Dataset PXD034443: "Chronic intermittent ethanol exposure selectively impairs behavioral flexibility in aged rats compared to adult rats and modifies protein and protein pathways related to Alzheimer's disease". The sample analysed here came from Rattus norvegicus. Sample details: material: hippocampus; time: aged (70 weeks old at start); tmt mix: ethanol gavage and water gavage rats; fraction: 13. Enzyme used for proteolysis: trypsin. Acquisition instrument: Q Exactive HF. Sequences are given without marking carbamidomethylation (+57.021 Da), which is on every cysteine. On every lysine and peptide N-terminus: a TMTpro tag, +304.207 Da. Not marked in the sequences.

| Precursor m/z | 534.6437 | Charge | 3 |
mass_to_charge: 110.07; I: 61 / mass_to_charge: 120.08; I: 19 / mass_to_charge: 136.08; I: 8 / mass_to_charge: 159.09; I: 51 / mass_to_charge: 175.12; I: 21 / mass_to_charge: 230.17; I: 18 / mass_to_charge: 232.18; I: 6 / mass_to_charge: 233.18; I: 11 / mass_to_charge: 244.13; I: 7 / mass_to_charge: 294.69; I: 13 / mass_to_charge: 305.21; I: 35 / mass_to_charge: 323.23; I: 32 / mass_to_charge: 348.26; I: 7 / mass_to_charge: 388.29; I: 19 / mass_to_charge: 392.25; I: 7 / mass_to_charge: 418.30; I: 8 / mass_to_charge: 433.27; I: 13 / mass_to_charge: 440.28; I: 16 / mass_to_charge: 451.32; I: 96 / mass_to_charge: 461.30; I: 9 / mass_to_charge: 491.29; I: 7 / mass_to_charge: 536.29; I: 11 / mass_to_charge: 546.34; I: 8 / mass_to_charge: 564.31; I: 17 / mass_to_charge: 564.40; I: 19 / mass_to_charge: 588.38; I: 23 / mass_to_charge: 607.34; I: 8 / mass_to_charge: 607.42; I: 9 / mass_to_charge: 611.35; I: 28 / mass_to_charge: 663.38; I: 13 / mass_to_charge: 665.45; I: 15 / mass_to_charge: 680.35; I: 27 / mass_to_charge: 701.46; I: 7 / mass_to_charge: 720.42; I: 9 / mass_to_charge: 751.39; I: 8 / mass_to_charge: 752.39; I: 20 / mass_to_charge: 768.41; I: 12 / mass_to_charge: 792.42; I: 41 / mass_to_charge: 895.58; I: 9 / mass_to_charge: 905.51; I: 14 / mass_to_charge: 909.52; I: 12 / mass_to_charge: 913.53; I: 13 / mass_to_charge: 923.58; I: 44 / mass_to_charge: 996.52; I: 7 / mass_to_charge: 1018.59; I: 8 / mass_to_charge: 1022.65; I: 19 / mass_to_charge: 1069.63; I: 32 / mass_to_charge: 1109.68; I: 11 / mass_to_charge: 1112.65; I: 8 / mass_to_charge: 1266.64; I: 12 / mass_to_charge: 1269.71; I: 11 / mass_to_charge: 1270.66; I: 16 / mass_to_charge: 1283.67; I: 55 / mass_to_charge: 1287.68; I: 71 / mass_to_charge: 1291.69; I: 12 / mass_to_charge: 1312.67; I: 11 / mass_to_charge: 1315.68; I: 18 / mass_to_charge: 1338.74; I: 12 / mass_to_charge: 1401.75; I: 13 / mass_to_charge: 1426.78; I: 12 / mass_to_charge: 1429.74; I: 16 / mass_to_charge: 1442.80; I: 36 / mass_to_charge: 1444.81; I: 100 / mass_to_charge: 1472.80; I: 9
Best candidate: SSSNAWTLK (confident, 99%)
Modifications: only the fixed ones; Molecular formula: C59[13C]14H118N14[15N]4O21; Monoisotopic mass: 1600.9070 Da; Intensity explained: 20%; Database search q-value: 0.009; Observed mass: 1600.909 Da
Matched peaks:
451.32 → y1
159.09 → W immonium
305.21 → cleaved tag
680.35 → b4
564.40 → y2
665.45 → y3
1018.59 → y6-H2O
751.39 → b5
392.25 → b1